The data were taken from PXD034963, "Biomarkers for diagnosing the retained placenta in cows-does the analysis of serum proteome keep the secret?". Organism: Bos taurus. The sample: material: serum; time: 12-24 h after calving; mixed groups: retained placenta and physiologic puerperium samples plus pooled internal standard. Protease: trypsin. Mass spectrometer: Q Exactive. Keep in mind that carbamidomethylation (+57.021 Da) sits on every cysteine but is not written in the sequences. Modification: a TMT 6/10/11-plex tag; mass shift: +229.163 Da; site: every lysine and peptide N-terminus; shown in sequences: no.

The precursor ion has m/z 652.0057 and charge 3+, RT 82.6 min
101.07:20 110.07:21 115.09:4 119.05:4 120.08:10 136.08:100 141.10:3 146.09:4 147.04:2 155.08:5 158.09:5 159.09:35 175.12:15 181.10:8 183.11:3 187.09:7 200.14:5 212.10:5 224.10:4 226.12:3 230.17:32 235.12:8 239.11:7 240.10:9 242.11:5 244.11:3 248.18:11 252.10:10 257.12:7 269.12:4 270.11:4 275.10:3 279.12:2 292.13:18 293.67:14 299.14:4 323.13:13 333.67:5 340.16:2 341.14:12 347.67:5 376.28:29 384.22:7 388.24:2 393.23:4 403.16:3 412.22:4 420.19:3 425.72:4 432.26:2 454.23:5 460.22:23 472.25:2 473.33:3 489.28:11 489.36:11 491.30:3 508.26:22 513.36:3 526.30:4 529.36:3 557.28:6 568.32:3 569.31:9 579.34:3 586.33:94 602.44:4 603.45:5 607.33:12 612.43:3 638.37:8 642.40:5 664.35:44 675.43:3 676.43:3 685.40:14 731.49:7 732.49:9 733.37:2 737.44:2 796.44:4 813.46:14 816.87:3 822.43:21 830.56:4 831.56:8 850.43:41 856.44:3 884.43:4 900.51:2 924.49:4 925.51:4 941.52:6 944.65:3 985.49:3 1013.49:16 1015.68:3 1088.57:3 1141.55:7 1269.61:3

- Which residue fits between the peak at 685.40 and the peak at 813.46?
  The gap comes to 128.06. The residue that fits is glutamine (Q), residue mass 128.06.

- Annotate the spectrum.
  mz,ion
175.12,y1 +R
432.26,y4 +SGL
489.28,y5 +G
586.33,y6 +P
293.67,y6^2
685.40,y7 +V
813.46,y8 +Q
941.52,y9 +Q
393.23,b1 +Y
664.35,b4 +GVD
850.43,b5 +W
1013.49,b6 +Y
1141.55,b7 +Q
1269.61,b8 +Q
158.09,y1-NH3
472.25,y5-NH3
568.32,y6-H2O
569.31,y6-NH3
796.44,y8-NH3
924.49,y9-NH3
822.43,a5
985.49,a6
155.08,int PG
224.10,int PGS-H2O
242.11,int PGS
257.12,int QQ
292.13,int YQ
299.14,int PGSG
412.22,int PGSGL
420.19,int YQQ
101.07,immonium Q
136.08,immonium Y
159.09,immonium W
230.17,cleaved tag

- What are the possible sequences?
  YGVDWYQQVPGSGLR (confident)